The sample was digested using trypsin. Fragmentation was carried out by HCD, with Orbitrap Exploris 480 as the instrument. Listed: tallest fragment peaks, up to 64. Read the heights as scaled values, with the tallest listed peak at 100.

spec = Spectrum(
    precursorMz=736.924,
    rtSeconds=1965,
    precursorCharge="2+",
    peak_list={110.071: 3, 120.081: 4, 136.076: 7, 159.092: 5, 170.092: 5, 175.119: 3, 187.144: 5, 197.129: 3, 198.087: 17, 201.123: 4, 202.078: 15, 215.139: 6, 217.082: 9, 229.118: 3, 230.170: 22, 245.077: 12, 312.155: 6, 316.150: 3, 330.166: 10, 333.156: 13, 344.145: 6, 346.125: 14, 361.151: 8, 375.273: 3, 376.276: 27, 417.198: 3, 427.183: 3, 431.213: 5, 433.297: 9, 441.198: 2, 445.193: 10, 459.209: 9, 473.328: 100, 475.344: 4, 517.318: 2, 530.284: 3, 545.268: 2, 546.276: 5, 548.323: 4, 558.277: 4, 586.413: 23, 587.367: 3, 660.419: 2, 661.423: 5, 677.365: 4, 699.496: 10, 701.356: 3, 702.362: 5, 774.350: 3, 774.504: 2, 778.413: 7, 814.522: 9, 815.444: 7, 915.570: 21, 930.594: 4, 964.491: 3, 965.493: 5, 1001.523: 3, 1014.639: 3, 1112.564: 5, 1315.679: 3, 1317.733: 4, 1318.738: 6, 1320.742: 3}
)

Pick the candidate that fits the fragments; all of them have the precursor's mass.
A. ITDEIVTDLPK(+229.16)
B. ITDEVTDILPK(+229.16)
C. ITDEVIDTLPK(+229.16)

Answer: B

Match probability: 99%
Marked peaks: 187.144 is a2 | 197.129 is b2-H2O | 201.123 is internal VT | 215.139 is b2 | 217.082 is internal TD | 229.118 is internal EV | 230.170 is whole tag | 245.077 is internal DE | 312.155 is b3-H2O | 316.150 is internal VTD | 330.166 is b3 | 344.145 is internal DEV | 346.125 is internal TDE | 376.276 is y1 | 431.213 is a4 | 441.198 is b4-H2O | 445.193 is internal TDEV | 459.209 is b4 | 473.328 is y2 | 530.284 is a5 | 558.277 is b5 | 586.413 is y3 | 699.496 is y4 | 774.350 is b7 | 814.522 is y5 | 915.570 is y6 | 1014.639 is y7